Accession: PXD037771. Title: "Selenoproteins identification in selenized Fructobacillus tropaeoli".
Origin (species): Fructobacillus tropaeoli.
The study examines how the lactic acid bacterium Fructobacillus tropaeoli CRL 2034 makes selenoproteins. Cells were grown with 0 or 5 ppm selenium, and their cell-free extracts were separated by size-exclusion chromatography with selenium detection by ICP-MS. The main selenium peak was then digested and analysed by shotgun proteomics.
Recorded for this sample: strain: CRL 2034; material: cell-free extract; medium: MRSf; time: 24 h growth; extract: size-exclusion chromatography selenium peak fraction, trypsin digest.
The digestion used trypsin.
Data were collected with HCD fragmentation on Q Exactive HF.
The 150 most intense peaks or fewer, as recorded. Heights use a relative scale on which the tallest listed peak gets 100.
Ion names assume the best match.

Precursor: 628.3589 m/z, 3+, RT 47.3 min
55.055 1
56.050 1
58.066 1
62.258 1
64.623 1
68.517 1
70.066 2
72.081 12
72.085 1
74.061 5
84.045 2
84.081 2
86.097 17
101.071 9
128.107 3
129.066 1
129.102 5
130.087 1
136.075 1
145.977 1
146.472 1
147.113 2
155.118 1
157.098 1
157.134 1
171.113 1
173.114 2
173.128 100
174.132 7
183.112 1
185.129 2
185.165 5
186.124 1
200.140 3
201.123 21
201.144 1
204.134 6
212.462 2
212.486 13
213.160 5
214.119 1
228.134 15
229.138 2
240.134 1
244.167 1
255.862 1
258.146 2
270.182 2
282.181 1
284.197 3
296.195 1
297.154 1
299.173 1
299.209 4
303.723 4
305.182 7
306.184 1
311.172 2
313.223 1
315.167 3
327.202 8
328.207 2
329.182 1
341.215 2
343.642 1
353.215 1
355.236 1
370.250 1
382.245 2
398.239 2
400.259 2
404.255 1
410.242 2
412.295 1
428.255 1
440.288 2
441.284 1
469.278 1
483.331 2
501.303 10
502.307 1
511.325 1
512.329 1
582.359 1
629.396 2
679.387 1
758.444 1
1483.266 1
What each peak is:
147.113	y1 +K
74.061	y1++
204.134	y2 +G
305.182	y3 +T
404.255	y4 +V
501.303	y5 +P
758.444	y7 +EK
201.123	b2 +TV
258.146	b3 +G
315.167	b4 +G
428.255	b5 +I
129.102	y1-H2O
130.087	y1-NH3
186.124	y2-H2O
183.112	b2-H2O
240.134	b3-H2O
297.154	b4-H2O
410.242	b5-H2O
173.128	a2
400.259	a5
157.098	int VG
157.134	int LA-CO
171.113	int GI
185.129	int LA
185.165	int IV-CO
213.160	int IV
214.119	int VGG
228.134	int GGI
270.182	int GIV
284.197	int VLA
327.202	int VGGI
355.236	int VLAA
70.066	Imm-P
72.081	Imm-V
84.045	Imm-E-H2O
84.081	Imm-K-NH3
86.097	Imm-L/I
101.071	Imm-Q
174.132	a2 isotope
229.138	int GGI isotope
306.184	y3 isotope
328.207	int VGGI isotope
502.307	y5 isotope
Rank 1: TVGGIVLAANTQEKPVTGK - very strong
Elemental formula: C82H143N23O27
Calculated monoisotopic mass: 1882.0524 Da
Matched intensity: 79%
Source protein: Co-chaperonin GroES (groES, A0A3F3H1A1)
Protein's organism: Fructobacillus tropaeoli
Order not shown by the fragments: T1-V2, V6-Q12, E13-K14